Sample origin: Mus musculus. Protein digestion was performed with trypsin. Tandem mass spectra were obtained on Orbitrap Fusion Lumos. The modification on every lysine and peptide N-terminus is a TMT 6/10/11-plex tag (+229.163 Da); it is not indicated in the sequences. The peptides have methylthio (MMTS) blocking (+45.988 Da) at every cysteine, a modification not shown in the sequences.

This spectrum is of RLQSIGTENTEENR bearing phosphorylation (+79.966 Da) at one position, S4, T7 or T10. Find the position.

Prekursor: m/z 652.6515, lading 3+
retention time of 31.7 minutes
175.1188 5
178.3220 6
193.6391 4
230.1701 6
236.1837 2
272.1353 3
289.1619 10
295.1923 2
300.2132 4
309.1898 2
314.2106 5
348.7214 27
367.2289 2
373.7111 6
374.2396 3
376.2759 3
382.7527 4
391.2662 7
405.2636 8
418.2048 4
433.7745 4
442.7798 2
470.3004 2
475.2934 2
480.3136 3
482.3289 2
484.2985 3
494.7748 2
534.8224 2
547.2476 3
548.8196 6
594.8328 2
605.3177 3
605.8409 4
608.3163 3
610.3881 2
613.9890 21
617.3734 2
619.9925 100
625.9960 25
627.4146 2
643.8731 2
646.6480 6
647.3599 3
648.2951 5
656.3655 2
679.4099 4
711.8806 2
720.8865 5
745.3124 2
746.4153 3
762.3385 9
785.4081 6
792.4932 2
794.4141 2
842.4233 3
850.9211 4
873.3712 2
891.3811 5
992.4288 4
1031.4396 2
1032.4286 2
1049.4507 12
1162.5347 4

Take y8 at 992.4288, y9 at 1049.4507 and y10 at 1162.5347: this evidence fits S4 and not T7. The assignment to S4 agrees with y6 at 762.3385, y7 at 891.3811 and y9 at 1049.4507, while the assignment to T10 does not. The modification resides on S4; written in full, RLQS(ph)IGTENTEENR.

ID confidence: 0.99
Fragment annotation:
mz,ion
175.1188,y1
289.1619,y2
418.2048,y3
547.2476,y4
648.2951,y5
762.3385,y6
891.3811,y7
992.4288,y8
1049.4507,y9
1162.5347,y10
193.6391,b1^2+
627.4146,b3
314.2106,b3^2+
794.4141,b4
272.1353,y2-NH3
745.3124,y6-NH3
873.3712,y7-H2O
1031.4396,y9-H2O
1032.4286,y9-NH3
482.3289,b2-NH3
610.3881,b3-NH3
348.7214,b4-H3PO4^2+
405.2636,b5-H3PO4^2+
433.7745,b6-H3PO4^2+
484.2985,b7-H3PO4^2+
548.8196,b8-H3PO4^2+
605.8409,b9-H3PO4^2+
656.3655,b10-H3PO4^2+
720.8865,b11-H3PO4^2+
785.4081,b12-H3PO4^2+
842.4233,b13-H3PO4^2+
619.9925,precursor-H3PO4^3+
646.6480,precursor-H2O^3+
230.1701,intact tag